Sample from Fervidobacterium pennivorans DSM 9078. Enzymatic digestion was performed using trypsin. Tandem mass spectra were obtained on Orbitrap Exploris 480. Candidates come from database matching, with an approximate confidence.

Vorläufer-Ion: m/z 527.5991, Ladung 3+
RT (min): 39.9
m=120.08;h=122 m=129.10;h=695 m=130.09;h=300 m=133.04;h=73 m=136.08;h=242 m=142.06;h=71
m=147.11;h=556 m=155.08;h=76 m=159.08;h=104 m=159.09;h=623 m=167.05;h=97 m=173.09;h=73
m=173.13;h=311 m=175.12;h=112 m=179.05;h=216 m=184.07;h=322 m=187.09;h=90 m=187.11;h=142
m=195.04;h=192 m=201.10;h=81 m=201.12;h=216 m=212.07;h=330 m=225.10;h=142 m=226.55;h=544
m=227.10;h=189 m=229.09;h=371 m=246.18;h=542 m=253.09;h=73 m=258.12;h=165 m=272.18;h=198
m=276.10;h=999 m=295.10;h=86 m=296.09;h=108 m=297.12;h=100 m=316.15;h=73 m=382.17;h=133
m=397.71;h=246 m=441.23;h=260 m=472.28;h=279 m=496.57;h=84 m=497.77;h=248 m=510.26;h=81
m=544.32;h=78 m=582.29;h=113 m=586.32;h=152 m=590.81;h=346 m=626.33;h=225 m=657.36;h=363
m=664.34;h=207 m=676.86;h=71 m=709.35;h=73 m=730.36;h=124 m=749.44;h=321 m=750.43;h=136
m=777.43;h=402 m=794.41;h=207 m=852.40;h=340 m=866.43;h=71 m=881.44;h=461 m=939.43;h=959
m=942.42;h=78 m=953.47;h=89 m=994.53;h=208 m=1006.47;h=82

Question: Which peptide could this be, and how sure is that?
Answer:
* NNTAWLSHANPEVK | firm, 99%

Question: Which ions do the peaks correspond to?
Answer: 129.10 y1-H2O, 130.09 y1-NH3, 147.11 y1, 159.09 W immonium, 201.10 a2, 212.07 b2-NH3, 229.09 b2, 246.18 y2, 397.71 y7(2+), 441.23 y8(2+), 472.28 y4, 497.77 y9(2+), 582.29 y10-NH3(2+), 586.32 y5, 590.81 y10(2+), 626.33 y11(2+), 657.36 y6, 676.86 y12(2+), 794.41 y7, 881.44 y8, 994.53 y9

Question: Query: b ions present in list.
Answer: b2.